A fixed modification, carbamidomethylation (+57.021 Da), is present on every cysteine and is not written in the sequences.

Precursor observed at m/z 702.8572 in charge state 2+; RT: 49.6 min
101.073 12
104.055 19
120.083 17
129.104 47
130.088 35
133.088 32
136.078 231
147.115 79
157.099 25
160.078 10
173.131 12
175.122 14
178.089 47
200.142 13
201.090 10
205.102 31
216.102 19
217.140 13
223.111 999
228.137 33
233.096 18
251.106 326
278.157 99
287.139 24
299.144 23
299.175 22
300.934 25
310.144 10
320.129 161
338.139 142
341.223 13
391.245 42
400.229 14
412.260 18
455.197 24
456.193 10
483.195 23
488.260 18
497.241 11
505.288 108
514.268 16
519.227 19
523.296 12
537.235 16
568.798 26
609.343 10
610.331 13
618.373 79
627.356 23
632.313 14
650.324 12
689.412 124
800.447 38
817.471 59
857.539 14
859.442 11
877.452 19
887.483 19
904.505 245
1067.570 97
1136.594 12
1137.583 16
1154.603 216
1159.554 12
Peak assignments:
147.115	y1 +K
278.157	y2 +M
391.245	y3 +I
505.288	y4 +N
618.373	y5 +L
689.412	y6 +A
817.471	y7 +Q
904.505	y8 +S
1067.570	y9 +Y
1154.603	y10 +S
251.106	b2 +SY
338.139	b3 +S
129.104	y1-H2O
130.088	y1-NH3
488.260	y4-NH3
800.447	y7-NH3
887.483	y8-NH3
1136.594	y10-H2O
1137.583	y10-NH3
568.798	y10-H2O 2+
233.096	b2-H2O
320.129	b3-H2O
483.195	b4-H2O
223.111	a2
310.144	a3
200.142	internal LN-CO
216.102	internal SQ
228.137	internal LN
287.139	internal SQA
299.175	internal ALN
341.223	internal LNI
412.260	internal ALNI
101.073	immonium Q
104.055	immonium M
136.078	immonium Y
Ranked matches: {"SYSYSQALNIMK": "confident"}
Modifications: none
Elemental formula: C62H97N15O20S
Calculated mass: 1403.6755 Da
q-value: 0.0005
Observed mass: 1403.700 Da

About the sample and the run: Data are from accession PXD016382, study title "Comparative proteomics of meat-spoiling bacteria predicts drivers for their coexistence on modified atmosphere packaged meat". Conditions of this sample: material: bacterial cells; medium: meat simulation medium; time: exponential growth phase. Proteins were proteolysed with trypsin. Instrument: Q Exactive HF-X (fragmentation by HCD).